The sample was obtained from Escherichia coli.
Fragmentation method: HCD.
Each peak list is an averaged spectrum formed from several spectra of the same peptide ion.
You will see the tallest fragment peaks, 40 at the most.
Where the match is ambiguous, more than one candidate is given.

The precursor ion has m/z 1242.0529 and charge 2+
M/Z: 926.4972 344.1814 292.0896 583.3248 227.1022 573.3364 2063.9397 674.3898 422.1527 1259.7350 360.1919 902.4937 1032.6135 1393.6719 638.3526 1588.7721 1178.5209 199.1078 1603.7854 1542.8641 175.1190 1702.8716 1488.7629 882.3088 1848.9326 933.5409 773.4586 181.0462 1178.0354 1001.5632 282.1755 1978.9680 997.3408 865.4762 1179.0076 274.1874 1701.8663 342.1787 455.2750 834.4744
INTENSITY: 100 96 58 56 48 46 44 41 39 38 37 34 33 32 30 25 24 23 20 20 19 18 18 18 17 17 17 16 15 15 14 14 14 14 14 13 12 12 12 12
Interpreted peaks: 175.1190 -> y1 +R; 274.1874 -> y2 +V; 1488.7629 -> y12; 1603.7854 -> y13 +D; 227.1022 -> b2-NH3
Peptide candidates:
* N(deam)KC(cam)DM(ox)VDDEELLELVEMEVR | 0.60